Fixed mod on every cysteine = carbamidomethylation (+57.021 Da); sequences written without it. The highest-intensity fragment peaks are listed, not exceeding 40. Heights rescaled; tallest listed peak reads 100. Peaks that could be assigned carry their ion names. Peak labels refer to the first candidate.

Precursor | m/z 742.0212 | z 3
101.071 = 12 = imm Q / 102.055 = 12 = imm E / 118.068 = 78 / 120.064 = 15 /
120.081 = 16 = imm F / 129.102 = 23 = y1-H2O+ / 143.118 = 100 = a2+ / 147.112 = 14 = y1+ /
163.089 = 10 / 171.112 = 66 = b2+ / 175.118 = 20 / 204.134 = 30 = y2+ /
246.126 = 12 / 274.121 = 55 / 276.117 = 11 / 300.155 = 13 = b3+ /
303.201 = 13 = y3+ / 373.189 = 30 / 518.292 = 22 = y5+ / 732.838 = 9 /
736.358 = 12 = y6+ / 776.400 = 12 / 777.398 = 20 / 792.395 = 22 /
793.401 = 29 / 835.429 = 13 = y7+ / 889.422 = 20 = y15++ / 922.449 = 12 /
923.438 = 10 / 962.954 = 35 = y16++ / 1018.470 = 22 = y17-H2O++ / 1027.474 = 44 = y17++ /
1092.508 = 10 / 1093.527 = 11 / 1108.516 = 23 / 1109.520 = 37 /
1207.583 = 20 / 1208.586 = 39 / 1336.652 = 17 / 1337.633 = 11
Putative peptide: AVEFANRVEEDEVW[+31.9898]SQVGK (fairly confident, 90%)
PTMs: dioxidation on W14; Chemical formula: C96H146N26O35; Monoisotopic mass: 2223.0444 Da; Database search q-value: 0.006; Protein's organism: Marchantia polymorpha; Observed mass: 2223.042 Da

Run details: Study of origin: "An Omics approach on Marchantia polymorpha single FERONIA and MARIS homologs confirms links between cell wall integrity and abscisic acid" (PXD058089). The biological material was derived from Marchantia polymorpha. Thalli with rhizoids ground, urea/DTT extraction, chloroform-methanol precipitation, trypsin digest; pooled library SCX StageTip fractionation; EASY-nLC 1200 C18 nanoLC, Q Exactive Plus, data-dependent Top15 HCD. Sample conditions: run type: fraction series; material: thallus with rhizoids; pooled conditions: Tak-1, Tak-2, Mpfer-1, Mpmri-1; extract: strong cation exchange fractionation; fraction: SCX fraction 8. The peptides come from proteins digested with trypsin. Spectra were recorded on Q Exactive Plus using HCD fragmentation.